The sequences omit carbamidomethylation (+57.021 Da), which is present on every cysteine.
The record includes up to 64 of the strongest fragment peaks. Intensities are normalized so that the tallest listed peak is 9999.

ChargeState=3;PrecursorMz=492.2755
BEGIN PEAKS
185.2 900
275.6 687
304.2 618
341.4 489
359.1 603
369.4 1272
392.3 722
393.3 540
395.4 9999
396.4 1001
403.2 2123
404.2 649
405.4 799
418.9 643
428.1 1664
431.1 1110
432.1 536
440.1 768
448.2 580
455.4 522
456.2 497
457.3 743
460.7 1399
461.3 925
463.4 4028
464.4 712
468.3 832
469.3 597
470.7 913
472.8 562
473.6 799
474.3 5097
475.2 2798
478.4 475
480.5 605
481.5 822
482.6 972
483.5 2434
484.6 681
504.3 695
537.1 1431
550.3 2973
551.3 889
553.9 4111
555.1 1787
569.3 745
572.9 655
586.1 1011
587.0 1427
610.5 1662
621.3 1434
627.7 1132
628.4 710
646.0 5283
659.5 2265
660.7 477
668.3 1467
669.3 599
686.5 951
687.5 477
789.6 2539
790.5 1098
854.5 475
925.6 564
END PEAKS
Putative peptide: ALAIVSMPAAFVER (confidence 99%)
Molecular formula: C67H111N17O18S
Calculated monoisotopic mass: 1473.8014 Da
Mass error: +2.2 ppm
Explained intensity: 55%
Bond coverage: 11 of 13
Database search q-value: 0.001
Fragment matches:
* 395.4 = y7++
* 646.0 = y12++
* 553.9 = y10++
* 463.4 = b10++
* 550.3 = y4
* 789.6 = y7
* 403.2 = y3
* 428.1 = b9++
* 610.5 = y11++
* 621.3 = y5
* 537.1 = b11++
* 460.7 = y8++
* 369.4 = b4
* 790.5 = y7 isotope
* 686.5 = b7
* 185.2 = b2
* 551.3 = y4 isotope
* 468.3 = b5
* 392.3 = b8++
* 504.3 = y9++
* 404.2 = y3 isotope
* 304.2 = y2
* 925.6 = b10
* 687.5 = b7 isotope
* 854.5 = b9

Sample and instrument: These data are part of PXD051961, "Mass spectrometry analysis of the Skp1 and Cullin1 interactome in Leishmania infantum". Sample: Leishmania infantum. Conditions of this sample: material: promastigote cells; genotype: 3xmyc-mCherry::CUL1 tagged; treatment: anti-myc pull-down, bait CUL1; extract: anti-myc immunoprecipitate, on-bead tryptic digest. enzyme=trypsin. Measured on LTQ Orbitrap Velos (CID). Low-resolution MS/MS; allow 0.5 m/z on fragment masses.